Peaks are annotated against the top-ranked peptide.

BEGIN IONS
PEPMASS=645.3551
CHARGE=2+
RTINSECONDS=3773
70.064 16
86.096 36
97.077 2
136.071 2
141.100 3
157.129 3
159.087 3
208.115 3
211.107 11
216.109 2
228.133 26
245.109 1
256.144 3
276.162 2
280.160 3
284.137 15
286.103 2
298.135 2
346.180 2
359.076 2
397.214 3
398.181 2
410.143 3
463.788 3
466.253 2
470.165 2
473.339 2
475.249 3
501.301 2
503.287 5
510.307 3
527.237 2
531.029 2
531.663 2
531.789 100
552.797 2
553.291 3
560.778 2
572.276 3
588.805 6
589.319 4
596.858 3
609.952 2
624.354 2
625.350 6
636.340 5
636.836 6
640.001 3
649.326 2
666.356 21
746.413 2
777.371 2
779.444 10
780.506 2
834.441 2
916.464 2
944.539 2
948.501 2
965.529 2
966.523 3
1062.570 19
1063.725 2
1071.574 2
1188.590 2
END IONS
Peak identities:
ion	m/z
y2	276.16
y4	503.29
y5	666.36
y6	779.44
y7	965.53
y8	1062.57
y8 2+	531.79
y9 2+	588.81
b2	228.13
b5	624.35
y5-NH3	649.33
y7-NH3	948.50
b2-NH3	211.11
precursor-H2O 2+	636.34
precursor-NH3 2+	636.84
int. PW-CO	256.14
int. PW	284.14
int. NPW	398.18
imm(P)	70.06
imm(L/I)	86.10
Call: INPWIYQVTR
Posterior probability: 99%
PTMs: none
Formula: C61H92N16O15
Theoretical neutral mass: 1288.6928 Da
Mass error: +2.2 ppm
Share of listed intensity explained: 73%
Bonds covered: 7 of 9
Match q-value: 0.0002
From protein: Lysosomal alpha-mannosidase (L484_008686, W9R0K3)
Position in protein: 570-579

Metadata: The sample was sourced from Morus alba. Sample details: material: suspension culture cells; extract: total protein, phenol extraction, tryptic digest. Protease used: trypsin. Fragmentation by CID; spectra measured on 6550 iFunnel Q-TOF LC/MS.